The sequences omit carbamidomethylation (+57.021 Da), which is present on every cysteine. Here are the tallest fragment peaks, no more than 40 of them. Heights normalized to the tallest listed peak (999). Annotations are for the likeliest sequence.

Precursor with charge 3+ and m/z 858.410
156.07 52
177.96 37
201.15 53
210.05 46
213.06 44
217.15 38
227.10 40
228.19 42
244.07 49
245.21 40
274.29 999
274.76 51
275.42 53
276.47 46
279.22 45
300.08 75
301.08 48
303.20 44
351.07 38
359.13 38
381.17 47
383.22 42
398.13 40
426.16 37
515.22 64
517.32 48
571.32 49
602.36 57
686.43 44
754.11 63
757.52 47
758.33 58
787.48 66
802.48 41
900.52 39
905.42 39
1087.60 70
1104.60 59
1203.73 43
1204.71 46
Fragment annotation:
y1 +H	156.07
y2 +G	213.06
y5 +DEN	571.32
y7 +SV	757.52
y9(2+) +EF	517.32
y10 +A	1104.60
y11 +V	1203.73
y11(2+)	602.36
b2 +KD	244.07
b7	787.48
b8 +L	900.52
y10-NH3	1087.60
Assignment: KDPEGLFLQDNIVAEFSVDENGH
Reliability: high
Share of listed intensity explained: 22%
Cleavages seen: 10 of 22
Precursor neutral mass: 2572.208 Da

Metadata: Enzymatic digestion was performed using trypsin. Fragmentation mode: HCD. Fragment tolerance: 0.5 m/z.